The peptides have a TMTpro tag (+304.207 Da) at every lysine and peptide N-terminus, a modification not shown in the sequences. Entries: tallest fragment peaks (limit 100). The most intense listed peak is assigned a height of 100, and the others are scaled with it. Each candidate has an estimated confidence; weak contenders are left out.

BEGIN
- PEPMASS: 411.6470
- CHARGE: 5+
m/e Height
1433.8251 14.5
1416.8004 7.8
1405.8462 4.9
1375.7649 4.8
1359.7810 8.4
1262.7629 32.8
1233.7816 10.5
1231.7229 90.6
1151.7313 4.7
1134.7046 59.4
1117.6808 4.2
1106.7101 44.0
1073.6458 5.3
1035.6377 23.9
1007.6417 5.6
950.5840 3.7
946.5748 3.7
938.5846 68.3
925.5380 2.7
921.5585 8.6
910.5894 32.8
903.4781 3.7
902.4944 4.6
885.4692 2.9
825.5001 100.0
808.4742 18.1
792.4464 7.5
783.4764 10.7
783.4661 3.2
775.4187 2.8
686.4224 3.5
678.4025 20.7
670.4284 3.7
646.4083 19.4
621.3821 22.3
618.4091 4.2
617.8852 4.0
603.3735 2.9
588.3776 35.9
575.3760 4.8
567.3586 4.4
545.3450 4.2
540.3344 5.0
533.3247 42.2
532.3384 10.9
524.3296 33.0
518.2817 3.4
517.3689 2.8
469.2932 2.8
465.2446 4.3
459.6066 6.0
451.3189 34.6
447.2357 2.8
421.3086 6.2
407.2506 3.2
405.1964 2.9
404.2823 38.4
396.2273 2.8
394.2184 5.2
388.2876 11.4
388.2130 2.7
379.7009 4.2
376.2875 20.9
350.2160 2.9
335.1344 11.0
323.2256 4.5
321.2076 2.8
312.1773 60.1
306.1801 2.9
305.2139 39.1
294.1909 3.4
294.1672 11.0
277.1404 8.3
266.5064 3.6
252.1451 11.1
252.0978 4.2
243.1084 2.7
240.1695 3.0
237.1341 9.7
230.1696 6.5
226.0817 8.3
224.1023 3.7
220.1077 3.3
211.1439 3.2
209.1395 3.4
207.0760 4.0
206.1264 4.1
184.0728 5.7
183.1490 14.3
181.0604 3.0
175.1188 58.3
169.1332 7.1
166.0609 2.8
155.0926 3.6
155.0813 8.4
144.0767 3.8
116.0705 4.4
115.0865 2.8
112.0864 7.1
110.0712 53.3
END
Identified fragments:
y(1)+ +R: 175.1188
y(2)+ +H: 312.1773
y(3)++ +V: 206.1264
y(4)+ +I: 524.3296
y(5)+ +P: 621.3821
y(6)+ +G: 678.4025
y(7)+ +N: 792.4464
b(1)+ +V: 404.2823
b(2)+ +Q: 532.3384
b(4)+ +HR: 825.5001
b(5)+ +L: 938.5846
b(6)+ +P: 1035.6377
b(7)+ +V: 1134.7046
b(8)+ +Q: 1262.7629
b(9)+++ +N: 459.6066
b(10)+ +G: 1433.8251
y(2)-H2O+: 294.1672
y(3)-NH3+: 394.2184
y(7)-NH3+: 775.4187
y(7)-NH3++: 388.2130
y(8)-NH3+: 903.4781
b(4)-NH3+: 808.4742
b(5)-NH3+: 921.5585
b(7)-NH3+: 1117.6808
b(9)-NH3+: 1359.7810
b(10)-NH3+: 1416.8004
a(1)+: 376.2875
a(5)+: 910.5894
a(6)+: 1007.6417
a(7)+: 1106.7101
int(GP): 155.0813
int(LP-CO): 183.1490
int(VH-CO): 209.1395
int(LP): 211.1439
int(VH): 237.1341
int(QN): 243.1084
int(IVH): 350.2160
int(HRL): 407.2506
imm(H): 110.0712
imm(R-NH3): 112.0864
whole tag: 305.2139
Assignment: VQHRLPVQNGPIVHR (99%)
Precursor mass error: +0.2 ppm
Intensity explained: 65%
Species: Mus musculus
Measured neutral mass: 2053.199 Da
Stretches of unproven order: H3-R4

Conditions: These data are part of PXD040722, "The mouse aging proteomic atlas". The sample was prepared from Mus musculus. Digestion of the proteins employed trypsin. Tandem mass spectra were obtained on Orbitrap Fusion Lumos.